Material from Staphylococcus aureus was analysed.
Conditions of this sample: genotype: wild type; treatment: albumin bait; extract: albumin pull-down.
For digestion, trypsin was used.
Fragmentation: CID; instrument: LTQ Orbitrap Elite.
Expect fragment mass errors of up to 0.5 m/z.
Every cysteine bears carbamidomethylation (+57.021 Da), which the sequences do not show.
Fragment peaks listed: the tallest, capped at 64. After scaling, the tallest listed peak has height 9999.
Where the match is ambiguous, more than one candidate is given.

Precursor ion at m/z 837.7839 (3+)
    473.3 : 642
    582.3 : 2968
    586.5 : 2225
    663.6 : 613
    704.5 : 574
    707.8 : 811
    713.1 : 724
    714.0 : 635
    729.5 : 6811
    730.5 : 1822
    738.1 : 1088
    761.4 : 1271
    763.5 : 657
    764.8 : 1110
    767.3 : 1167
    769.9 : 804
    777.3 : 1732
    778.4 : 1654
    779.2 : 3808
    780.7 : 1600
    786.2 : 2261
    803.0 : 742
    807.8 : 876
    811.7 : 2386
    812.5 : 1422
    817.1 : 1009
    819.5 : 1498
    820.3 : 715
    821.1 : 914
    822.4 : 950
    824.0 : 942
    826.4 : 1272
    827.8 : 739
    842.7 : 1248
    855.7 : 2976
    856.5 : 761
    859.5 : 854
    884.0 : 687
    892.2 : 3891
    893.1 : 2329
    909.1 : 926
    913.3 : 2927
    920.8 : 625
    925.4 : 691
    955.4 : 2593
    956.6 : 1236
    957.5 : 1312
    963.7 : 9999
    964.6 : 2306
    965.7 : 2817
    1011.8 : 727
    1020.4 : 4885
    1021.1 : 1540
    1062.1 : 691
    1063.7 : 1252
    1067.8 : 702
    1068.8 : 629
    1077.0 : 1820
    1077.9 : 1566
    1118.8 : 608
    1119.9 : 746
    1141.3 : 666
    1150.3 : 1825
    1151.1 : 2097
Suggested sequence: LVM(ox)LLTDSPSIRDVLLFPYM(ox)R
ID confidence: 99%
Other possibilities: nothing close
Modifications: oxidation on M3 and oxidation on M20 | Molecular formula: C114H187N27O32S2 | Monoisotopic mass: 2510.3277 Da | Precursor mass error: +0.9 ppm
Peak labels:
    473.3 : 642 [b4]
    582.3 : 2968 [y4]
    586.5 : 2225 [b5]
    663.6 : 613 [none]
    704.5 : 574 [none]
    707.8 : 811 [none]
    713.1 : 724 [none]
    714.0 : 635 [none]
    729.5 : 6811 [y5 or b13(2+)]
    730.5 : 1822 [none]
    738.1 : 1088 [none]
    761.4 : 1271 [none]
    763.5 : 657 [y12(2+)]
    764.8 : 1110 [none]
    767.3 : 1167 [y19(3+)]
    769.9 : 804 [none]
    777.3 : 1732 [none]
    778.4 : 1654 [none]
    779.2 : 3808 [b14(2+)]
    780.7 : 1600 [none]
    786.2 : 2261 [none]
    803.0 : 742 [y13-18(2+)]
    807.8 : 876 [none]
    811.7 : 2386 [none]
    812.5 : 1422 [none]
    817.1 : 1009 [none]
    819.5 : 1498 [none]
    820.3 : 715 [none]
    821.1 : 914 [none]
    822.4 : 950 [none]
    824.0 : 942 [none]
    826.4 : 1272 [none]
    827.8 : 739 [none]
    842.7 : 1248 [none]
    855.7 : 2976 [y14(2+)]
    856.5 : 761 [none]
    859.5 : 854 [none]
    884.0 : 687 [none]
    892.2 : 3891 [b16(2+)]
    893.1 : 2329 [none]
    909.1 : 926 [none]
    913.3 : 2927 [y15(2+)]
    920.8 : 625 [none]
    925.4 : 691 [none]
    955.4 : 2593 [y7]
    956.6 : 1236 [y7 isotope]
    957.5 : 1312 [none]
    963.7 : 9999 [y16(2+)]
    964.6 : 2306 [none]
    965.7 : 2817 [b17(2+)]
    1011.8 : 727 [none]
    1020.4 : 4885 [y17(2+)]
    1021.1 : 1540 [none]
    1062.1 : 691 [none]
    1063.7 : 1252 [none]
    1067.8 : 702 [none]
    1068.8 : 629 [none]
    1077.0 : 1820 [y18(2+)]
    1077.9 : 1566 [none]
    1118.8 : 608 [none]
    1119.9 : 746 [none]
    1141.3 : 666 [y19-18(2+)]
    1150.3 : 1825 [y19(2+)]
    1151.1 : 2097 [none]